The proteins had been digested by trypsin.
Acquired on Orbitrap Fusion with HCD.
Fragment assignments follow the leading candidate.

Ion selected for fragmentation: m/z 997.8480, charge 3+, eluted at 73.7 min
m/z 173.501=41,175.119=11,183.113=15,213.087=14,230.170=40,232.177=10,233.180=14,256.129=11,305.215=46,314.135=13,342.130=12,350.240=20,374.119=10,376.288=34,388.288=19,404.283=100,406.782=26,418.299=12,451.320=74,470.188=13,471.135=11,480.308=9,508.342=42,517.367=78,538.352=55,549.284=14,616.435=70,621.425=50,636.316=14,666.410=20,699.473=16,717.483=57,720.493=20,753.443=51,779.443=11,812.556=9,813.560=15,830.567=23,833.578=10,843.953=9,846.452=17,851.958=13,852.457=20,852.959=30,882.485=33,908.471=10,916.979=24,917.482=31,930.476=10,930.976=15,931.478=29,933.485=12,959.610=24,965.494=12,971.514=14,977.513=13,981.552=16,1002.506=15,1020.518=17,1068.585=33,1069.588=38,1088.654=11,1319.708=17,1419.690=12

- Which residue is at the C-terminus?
  Lysine, K.

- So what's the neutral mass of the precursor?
  M = (m/z − 1.00728) × 3 = 2990.522 Da.

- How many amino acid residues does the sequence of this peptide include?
  Residues: 21.

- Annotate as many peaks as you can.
  451.320 [y1] | 538.352 [y2] | 666.410 [y3] | 753.443 [y4] | 882.485 [y5] | 981.552 [y6] | 1068.585 [y7] | 404.283 [b1] | 517.367 [b2] | 616.435 [b3] | 717.483 [b4] | 830.567 [b5] | 959.610 [b6] | 1088.654 [b7] | 699.473 [b4-H2O] | 812.556 [b5-H2O] | 376.288 [a1] | 374.119 [internal-EED] | 305.215 [whole tag] | 1069.588 [y7 M+1]

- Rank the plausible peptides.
  (tmtpro)-VLVTIEEDDTVM(ox)EESVESQSK(tmtpro)
Confidence in the match: 99%
Alternative assignments: none in contention

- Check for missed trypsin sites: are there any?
  It has none.

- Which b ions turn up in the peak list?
  b1, b2, b3, b4, b5, b6 and b7.